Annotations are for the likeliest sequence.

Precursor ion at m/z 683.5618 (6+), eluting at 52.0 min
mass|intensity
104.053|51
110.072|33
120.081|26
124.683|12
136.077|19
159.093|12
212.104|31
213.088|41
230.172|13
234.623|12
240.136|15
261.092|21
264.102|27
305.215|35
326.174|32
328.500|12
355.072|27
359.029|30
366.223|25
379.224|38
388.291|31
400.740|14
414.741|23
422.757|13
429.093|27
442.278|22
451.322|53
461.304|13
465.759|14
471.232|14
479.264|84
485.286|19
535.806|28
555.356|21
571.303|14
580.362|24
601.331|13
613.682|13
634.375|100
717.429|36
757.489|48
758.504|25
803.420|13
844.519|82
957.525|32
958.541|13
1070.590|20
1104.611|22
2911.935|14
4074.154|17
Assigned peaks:
y1 +K[+304.2071]	451.322
y2 +E	580.362
y3 +H	717.429
y11++	803.420
b1 +[+304.2071]-H	442.278
b2 +L	555.356
b4++ +MA	379.224
b5++ +A	414.741
b6 +E	957.525
b6++	479.264
b7 +I	1070.590
b7++	535.806
int. PDI	326.174
int. PNIK[+304.2071]	757.489
imm(M)	104.053
imm(H)	110.072
imm(Y)	136.077
tag ion	305.215
Candidate: [+304.2071]-HLMAAEIPNIK[+304.2071]PDILIIESTYGTHIHEK[+304.2071], probability 90%
Elemental formula: C168[13C]21H306N40[15N]6O51S | Theoretical neutral mass: 4095.3012 Da | Precursor error: +6.3 ppm | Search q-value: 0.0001 | From protein: Cleavage and polyadenylation specificity factor subunit 3 (Cpsf3, Q9QXK7) | Neutral mass: 4095.327 Da | Residues the ladder does not order: M3-A4, P8-I17, E18-I25

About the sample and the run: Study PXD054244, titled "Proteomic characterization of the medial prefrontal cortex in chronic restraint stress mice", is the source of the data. The biological source of the sample is Mus musculus. Sample details: material: medial prefrontal cortex. Proteins were cut into peptides with trypsin. Spectra were acquired on Orbitrap Fusion Lumos.